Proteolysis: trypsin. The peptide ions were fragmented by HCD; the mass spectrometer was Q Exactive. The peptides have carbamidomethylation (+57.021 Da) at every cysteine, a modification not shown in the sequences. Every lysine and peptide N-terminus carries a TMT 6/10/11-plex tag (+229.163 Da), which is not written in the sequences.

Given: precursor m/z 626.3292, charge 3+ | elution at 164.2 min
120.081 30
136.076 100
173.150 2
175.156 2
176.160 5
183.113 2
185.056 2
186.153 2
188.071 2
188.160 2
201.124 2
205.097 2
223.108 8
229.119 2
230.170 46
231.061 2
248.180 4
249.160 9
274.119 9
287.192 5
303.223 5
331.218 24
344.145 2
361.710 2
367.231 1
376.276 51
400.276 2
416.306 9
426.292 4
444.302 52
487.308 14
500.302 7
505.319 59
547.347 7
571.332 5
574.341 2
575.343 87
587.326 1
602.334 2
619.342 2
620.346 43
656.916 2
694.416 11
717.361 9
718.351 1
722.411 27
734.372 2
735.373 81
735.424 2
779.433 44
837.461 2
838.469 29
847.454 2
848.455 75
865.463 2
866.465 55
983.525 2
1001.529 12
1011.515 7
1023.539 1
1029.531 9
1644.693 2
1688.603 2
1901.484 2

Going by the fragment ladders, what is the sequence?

In neutral form, the 3+ precursor at m/z 626.3292 has a mass of 1875.966 Da.

y ions: C-terminus first, starting mass water plus a proton (19.018):
y1 376.276: +357.258 = K(+229.16)
y2 505.319: +129.043 = E
y3 620.346: +115.027 = D
y4 735.373: +115.027 = D
y5 848.455: +113.082 = L/I
y6 1011.515: +163.060 = Y
Remainder from the last y ion to MH+: 865.46 = a gap, not read here

b ladder, starting at 1.007 for a proton, read from the N-terminus:
b1 331.218: +330.211 = T with the terminal +229.16
b2 444.302: +113.084 = L/I
b3 575.343: +131.041 = M
b4 722.411: +147.068 = F
b5 779.433: +57.022 = G
b6 866.465: +87.032 = S
b7 1029.531: +163.066 = Y

The matching peptide is TLMFGSYLDDEK; 1875.969 Da is its calculated mass. Caveat: nothing in these steps tells L from I.

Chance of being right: 99%
Peak annotations: 136.08 [imm. Y] | 575.34 [b3] | 735.37 [y4] | 848.46 [y5] | 505.32 [y2] | 866.47 [b6] | 444.30 [b2] | 376.28 [y1] | 230.17 [cleaved tag] | 779.43 [b5] | 620.35 [y3] | 120.08 [imm. F] | 838.47 [a6] | 722.41 [b4] | 331.22 [b1] | 487.31 [y2-18] | 1001.53 [a7] | 694.42 [a4] | 1029.53 [b7] | 416.31 [a2] | 717.36 [y4-18] | 1011.52 [y6] | 547.35 [a3] | 303.22 [a1] | 426.29 [b2-18] | 229.12 [LD internal] | 344.15 [LDD internal] | 201.12 [LD-28 internal] | 205.10 [FG internal] | 602.33 [y3-18] | 231.06 [DD internal] | 718.35 [y4-17]